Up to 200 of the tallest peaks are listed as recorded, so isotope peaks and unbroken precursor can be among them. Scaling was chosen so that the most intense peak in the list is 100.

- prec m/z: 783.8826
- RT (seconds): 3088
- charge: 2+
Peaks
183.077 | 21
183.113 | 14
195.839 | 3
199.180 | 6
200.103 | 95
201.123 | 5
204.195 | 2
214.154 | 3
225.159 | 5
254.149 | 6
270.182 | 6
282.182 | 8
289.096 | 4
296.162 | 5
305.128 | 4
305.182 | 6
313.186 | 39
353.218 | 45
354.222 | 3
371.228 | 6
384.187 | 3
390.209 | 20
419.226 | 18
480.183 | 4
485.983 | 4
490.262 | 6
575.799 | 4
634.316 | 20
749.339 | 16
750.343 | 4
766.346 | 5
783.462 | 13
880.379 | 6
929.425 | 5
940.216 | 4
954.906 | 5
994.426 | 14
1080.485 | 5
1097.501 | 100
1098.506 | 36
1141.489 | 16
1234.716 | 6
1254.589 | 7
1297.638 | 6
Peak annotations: y3 at 305.182 | y4 at 419.226 | y5 at 490.262 | y7 at 634.316 | y8 at 749.339 | y9 at 880.379 | y10 at 994.426 | y11 at 1141.489 | y12 at 1254.589 | b2 at 200.103 | b3 at 313.186 | y2-NH3 at 201.123 | b2-NH3 at 183.077 | b3-NH3 at 296.162 | y8 M+1 at 750.343
Sequences that fit: {"AQLLFNMDGSANSAK": "99%"}
PTMs: none
Theoretical neutral mass: 1565.7508 Da
Intensity explained: 46%
Bond coverage: 10 of 14
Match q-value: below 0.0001
Source protein: Mitochondrial processing peptidase, beta subunit,putative,metallo-peptidase, Clan ME, Family M16 (LMXM_34_1380, E9B617)
Taxon: Leishmania mexicana
Order not shown by the fragments: A1-Q2, G9-S10, S13-K15

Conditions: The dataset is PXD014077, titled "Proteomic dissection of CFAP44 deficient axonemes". Biological source: Leishmania mexicana MHOM/GT/2001/U1103. Promastigotes extracted with 1% octylglucoside, then 1M NaCl; flagellar skeletons purified by sucrose gradient centrifugation; FASP tryptic digestion; LC-MS/MS on Q Exactive; label-free quantitation (SINQ). Recorded for this sample: strain: MHOM/GT/2001/U1103 Cas9 T7; material: flagellar skeletons (axonemes) of promastigotes; genotype: parental (Cas9 T7); extract: detergent- and salt-insoluble flagellar skeleton fraction. Protease for the digest: trypsin. Fragmentation was carried out by HCD, with Q Exactive as the instrument.